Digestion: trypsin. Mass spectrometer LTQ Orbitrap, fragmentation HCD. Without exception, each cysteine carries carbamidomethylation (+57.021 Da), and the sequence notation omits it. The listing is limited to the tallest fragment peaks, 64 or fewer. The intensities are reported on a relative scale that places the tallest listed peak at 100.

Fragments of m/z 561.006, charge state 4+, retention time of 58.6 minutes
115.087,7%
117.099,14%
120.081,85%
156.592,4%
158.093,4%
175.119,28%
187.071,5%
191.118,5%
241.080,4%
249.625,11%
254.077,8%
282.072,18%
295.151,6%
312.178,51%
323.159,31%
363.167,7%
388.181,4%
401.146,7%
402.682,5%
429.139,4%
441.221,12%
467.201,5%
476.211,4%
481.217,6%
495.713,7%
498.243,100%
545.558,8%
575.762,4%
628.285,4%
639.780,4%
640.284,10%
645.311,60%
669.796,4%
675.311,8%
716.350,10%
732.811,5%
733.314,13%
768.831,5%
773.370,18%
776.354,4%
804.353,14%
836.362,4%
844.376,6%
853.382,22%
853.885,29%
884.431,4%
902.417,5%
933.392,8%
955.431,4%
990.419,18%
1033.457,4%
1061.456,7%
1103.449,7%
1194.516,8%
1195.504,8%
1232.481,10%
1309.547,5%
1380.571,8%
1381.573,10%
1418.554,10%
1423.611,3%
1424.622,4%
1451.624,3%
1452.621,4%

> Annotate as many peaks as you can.
120.081 [immonium F], 156.592 [y2(2+)], 158.093 [y1-NH3], 175.119 [y1], 187.071 [int EG], 249.625 [y4(2+)], 295.151 [y2-NH3], 312.178 [y2], 323.159 [y5(2+)], 441.221 [y3], 481.217 [y4-NH3], 498.243 [y4], 628.285 [y5-NH3], 645.311 [y5], 675.311 [int PYREE], 716.350 [y6], 773.370 [y7], 804.353 [int PYREEE], 844.376 [y14-H2O(2+)], 853.382 [y14(2+)], 853.885 [y14(2+)+i], 902.417 [y8], 955.431 [y16(2+)]

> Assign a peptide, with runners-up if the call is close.
1. (me2+4)-NANGFPYREEEEGAFGEHR, 0.90

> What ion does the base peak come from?
You are looking at y4 at m/z 498.243, which corresponds to the last 4 residues (GEHR), charge 1+.